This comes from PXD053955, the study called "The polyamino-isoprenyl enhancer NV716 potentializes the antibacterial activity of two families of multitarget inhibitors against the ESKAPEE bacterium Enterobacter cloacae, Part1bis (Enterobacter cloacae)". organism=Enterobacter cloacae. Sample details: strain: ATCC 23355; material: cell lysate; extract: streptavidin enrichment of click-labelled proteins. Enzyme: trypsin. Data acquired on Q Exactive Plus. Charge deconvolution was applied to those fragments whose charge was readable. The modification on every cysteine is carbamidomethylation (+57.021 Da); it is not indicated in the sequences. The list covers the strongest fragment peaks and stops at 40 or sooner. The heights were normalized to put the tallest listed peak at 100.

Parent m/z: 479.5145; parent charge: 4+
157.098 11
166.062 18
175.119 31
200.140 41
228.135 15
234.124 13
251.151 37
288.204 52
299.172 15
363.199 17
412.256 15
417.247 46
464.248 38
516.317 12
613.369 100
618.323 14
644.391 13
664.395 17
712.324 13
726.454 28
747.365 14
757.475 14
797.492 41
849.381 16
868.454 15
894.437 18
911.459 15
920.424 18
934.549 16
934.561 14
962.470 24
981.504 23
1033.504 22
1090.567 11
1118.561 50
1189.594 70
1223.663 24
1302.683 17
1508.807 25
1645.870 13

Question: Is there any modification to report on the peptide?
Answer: No reportable modification.

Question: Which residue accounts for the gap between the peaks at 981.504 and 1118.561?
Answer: Between the peaks lies a gap of 137.057, matching histidine (H), for which the residue mass is 137.059.

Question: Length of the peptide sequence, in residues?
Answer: 17 residues in total.

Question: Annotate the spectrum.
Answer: b2 157.098, y1 175.119, internal-IH 251.151, y2 288.204, y3 417.247, y4 516.317, y5 613.369, y6 726.454, y7 797.492, y8 934.549, b9 981.504, a10 1090.567, b10 1118.561, b11 1189.594, y11 1223.663, b12 1302.683, y13 1508.807, y14 1645.870

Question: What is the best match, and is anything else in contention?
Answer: GVIHWVSAMHALPVEIR
ID confidence: 0.99

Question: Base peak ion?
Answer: m/z 613.369 is y5: the last 5 residues (PVEIR), charge 1+.

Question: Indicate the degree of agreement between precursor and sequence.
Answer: Using the theoretical m/z of 479.5147, one obtains an error of -0.5 ppm.

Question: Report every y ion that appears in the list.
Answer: y1, y2, y3, y4, y5, y6, y7, y8, y11, y13 and y14.